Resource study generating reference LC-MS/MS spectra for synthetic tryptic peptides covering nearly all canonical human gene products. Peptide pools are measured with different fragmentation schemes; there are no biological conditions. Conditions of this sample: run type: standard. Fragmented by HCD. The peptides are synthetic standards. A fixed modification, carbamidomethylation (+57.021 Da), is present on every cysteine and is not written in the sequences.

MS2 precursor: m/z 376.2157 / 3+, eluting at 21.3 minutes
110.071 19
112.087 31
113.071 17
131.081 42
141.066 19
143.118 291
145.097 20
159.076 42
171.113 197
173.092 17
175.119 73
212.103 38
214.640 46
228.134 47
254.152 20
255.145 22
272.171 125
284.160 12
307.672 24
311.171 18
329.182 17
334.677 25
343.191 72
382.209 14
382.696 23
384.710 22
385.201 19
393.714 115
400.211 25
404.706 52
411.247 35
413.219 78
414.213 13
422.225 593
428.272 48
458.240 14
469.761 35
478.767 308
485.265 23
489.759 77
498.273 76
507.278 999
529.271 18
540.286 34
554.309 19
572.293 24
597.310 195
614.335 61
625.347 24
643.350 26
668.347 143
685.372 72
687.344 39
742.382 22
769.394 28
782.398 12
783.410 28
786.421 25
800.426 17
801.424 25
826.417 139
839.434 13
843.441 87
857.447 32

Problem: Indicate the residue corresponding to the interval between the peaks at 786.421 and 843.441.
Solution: The distance between the peaks is 57.020, which fits the residue mass of glycine (G), 57.021.

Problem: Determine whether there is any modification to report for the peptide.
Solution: None.

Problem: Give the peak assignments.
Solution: 175.119 is y(1) +R; 272.171 is y(2) +P; 428.272 is y(3) +R; 214.640 is y(3)++; 614.335 is y(5) +GE; 307.672 is y(5)++; 685.372 is y(6) +A; 343.191 is y(6)++; 786.421 is y(7) +T; 393.714 is y(7)++; 843.441 is y(8) +G; 422.225 is y(8)++; 478.767 is y(9)++ +L; 507.278 is y(10)++ +G; 171.113 is b(2) +LG; 255.145 is y(2)-NH3; 411.247 is y(3)-NH3; 540.286 is y(4)-NH3; 597.310 is y(5)-NH3; 668.347 is y(6)-NH3; 334.677 is y(6)-NH3++; 769.394 is y(7)-NH3; 384.710 is y(7)-H2O++; 385.201 is y(7)-NH3++; 826.417 is y(8)-NH3; 413.219 is y(8)-H2O++; 469.761 is y(9)-H2O++; 498.273 is y(10)-H2O++; 143.118 is a(2); 131.081 is GT-CO internal; 141.066 is GT-H2O internal; 145.097 is TA-CO internal; 159.076 is GT internal; 173.092 is TA internal; 228.134 is GLG internal; 329.182 is GLGT internal; 112.087 is imm. R-NH3

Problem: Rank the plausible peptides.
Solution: LGLGTAGERPR, firm

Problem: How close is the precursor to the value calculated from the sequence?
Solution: Error in ppm: -0.2 (calculated m/z 376.2158).

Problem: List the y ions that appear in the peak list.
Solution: y1, y2, y3, y5, y6, y7, y8, y9 and y10.

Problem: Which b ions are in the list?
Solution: b2.

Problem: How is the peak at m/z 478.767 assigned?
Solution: The identity of the m/z 478.767 peak is y(9)++: the last 9 residues (LGTAGERPR), charge 2+.